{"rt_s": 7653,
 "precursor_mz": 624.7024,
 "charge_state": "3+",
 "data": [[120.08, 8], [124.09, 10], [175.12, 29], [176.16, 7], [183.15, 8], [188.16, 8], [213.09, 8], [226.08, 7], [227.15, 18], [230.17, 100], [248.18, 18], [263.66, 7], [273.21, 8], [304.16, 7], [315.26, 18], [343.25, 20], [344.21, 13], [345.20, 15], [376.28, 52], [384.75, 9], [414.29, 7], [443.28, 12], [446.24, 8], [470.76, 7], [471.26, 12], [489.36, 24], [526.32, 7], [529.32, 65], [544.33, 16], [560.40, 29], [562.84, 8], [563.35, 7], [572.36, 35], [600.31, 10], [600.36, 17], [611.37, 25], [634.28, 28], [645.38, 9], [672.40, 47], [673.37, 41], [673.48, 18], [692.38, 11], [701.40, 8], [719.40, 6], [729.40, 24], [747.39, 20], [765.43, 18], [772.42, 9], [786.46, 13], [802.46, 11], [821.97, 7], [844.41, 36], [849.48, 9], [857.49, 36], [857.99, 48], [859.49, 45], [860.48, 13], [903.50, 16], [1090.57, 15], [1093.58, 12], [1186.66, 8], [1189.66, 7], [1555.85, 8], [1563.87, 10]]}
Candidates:
- [TMT6plex]-IADAEQRGELAIK[TMT6plex] | fair
- [TMT6plex]-IADAEQRGELALK[TMT6plex] | speculative
Fragment annotation (first sequence): 376.28 is y1+ | 489.36 is y2+ | 560.40 is y3+ | 673.48 is y4+ | 572.36 is y8++ | 672.40 is y10++ | 765.43 is y12++ | 343.25 is b1+ | 414.29 is b2+ | 529.32 is b3+ | 600.36 is b4+ | 729.40 is b5+ | 600.31 is b9++ | 692.38 is b11++ | 563.35 is y8-H2O++ | 315.26 is a1+ | 701.40 is a5+ | 230.17 is cleaved tag

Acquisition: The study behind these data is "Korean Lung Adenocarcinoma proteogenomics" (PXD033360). Species: Homo sapiens. Sample conditions: material: lung tissue; clinical group: never-smoker lung adenocarcinoma without EGFR or ALK alteration; extract: tryptic peptides, high-pH reversed-phase fraction, global proteome; fraction: 13. The protease here was trypsin. Instrument used: Q Exactive. Fragmentation used: HCD.